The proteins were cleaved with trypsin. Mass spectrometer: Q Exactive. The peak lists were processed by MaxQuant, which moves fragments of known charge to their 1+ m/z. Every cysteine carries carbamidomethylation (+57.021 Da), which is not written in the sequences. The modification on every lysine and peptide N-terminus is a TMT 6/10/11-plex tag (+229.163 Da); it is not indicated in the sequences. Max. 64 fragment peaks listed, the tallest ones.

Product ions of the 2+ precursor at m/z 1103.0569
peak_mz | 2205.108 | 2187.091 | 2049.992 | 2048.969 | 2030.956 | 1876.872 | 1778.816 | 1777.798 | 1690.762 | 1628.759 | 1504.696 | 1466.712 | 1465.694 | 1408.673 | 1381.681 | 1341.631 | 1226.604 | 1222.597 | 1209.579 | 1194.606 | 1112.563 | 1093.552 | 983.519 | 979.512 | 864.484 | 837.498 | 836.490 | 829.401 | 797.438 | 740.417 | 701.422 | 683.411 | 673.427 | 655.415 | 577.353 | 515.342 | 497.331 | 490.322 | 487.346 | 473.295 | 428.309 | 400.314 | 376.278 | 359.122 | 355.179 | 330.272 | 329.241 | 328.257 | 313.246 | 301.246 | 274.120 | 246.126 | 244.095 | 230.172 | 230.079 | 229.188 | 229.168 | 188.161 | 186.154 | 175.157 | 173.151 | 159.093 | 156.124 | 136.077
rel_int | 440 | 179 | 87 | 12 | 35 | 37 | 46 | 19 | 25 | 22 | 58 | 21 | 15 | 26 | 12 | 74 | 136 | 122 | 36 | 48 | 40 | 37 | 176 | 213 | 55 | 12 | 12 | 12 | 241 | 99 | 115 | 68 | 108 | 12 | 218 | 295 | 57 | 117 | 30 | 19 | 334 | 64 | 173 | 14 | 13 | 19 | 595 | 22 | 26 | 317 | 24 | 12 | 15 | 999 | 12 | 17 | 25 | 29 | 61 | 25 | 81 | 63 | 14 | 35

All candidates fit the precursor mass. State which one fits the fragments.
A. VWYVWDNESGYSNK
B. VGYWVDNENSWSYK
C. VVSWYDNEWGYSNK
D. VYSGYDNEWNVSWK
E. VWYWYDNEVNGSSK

The answer is VVSWYDNEWGYSNK, option C. Matching b and y ions: 11 for A, 3 for B, 24 for C, 3 for D and 5 for E.

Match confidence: firm
Identified fragments: 376.278: y(1), 490.322: y(2), 577.353: y(3), 740.417: y(4), 797.438: y(5), 983.519: y(6), 1112.563: y(7), 1226.604: y(8), 1341.631: y(9), 1504.696: y(10), 1690.762: y(11), 1777.798: y(12), 1876.872: y(13), 329.241: b(1), 428.309: b(2), 515.342: b(3), 701.422: b(4), 864.484: b(5), 979.512: b(6), 1093.552: b(7), 1222.597: b(8), 1408.673: b(9), 1465.694: b(10), 1628.759: b(11), 473.295: y(2)-17, 1209.579: y(8)-17, 497.331: b(3)-18, 683.411: b(4)-18, 301.246: a(1), 400.314: a(2), 487.346: a(3), 673.427: a(4), 836.490: a(5), 1194.606: a(8), 2205.108: precursor, 230.079: internal DN, 244.095: internal NE, 246.126: internal SW-28, 274.120: internal SW, 359.122: internal DNE, 136.077: imm Y, 159.093: imm W, 230.172: cleaved tag, 837.498: a(5) 13C